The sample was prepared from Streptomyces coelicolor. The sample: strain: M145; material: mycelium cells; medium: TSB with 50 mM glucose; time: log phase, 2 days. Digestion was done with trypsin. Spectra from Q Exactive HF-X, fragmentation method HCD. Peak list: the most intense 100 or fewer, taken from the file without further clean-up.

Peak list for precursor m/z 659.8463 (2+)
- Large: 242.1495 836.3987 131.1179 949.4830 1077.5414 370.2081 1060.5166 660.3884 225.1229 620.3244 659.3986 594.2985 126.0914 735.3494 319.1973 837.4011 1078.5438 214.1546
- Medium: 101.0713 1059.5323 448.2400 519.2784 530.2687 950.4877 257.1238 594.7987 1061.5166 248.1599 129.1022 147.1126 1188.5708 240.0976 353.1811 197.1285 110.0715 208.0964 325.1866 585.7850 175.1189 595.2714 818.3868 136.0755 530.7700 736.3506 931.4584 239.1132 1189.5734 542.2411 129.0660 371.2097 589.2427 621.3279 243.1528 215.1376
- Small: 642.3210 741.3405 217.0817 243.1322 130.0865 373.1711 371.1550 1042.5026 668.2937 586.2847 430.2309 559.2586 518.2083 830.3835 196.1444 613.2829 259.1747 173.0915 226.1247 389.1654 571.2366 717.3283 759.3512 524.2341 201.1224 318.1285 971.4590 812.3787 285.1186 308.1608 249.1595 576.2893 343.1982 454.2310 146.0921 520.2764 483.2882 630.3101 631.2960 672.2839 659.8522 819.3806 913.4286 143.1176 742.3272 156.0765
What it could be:
- IQQITDTAEATK [very strong]
PTMs: none | Precursor mass error: +0.3 ppm | Neutral mass: 1317.678 Da | Order taken from the database: I1-Q2
Explained peaks: 242.15: b2, 836.40: y8, 949.48: y9, 1077.54: y10, 370.21: b3, 1060.52: y10-NH3, 225.12: b2-NH3, 620.32: y6, 594.30: y11-H2O++, 735.35: y7, 319.20: y3, 837.40: y8 iso1, 1078.54: y10 iso1, 214.15: a2, 101.07: Imm-Q, 1059.53: y10-H2O, 448.24: y4, 519.28: y5, 530.27: y10-H2O++, 950.49: y9 iso1, 257.12: int. QQ, 594.80: y11-H2O++ iso1, 1061.52: y10-NH3 iso1, 248.16: y2, 129.10: y1-H2O, 147.11: y1, 1188.57: y11-NH3, 353.18: b3-NH3, 197.13: int. IT-H2O, 325.19: int. QIT-H2O, 818.39: y8-H2O, 530.77: y10-H2O++ iso1, 736.35: y7 iso1, 1189.57: y11-NH3 iso1, 371.21: b3 iso1, 621.33: y6 iso1, 243.15: b2 iso1, 215.14: int. IT, 217.08: int. TD, 130.09: y1-NH3, 373.17: int. TAEA, 430.23: y4-H2O, 173.09: int. TA, 226.12: b2-NH3 iso1, 389.17: int. TDTA, 318.13: int. TDT, 343.20: int. QIT, 483.29: b4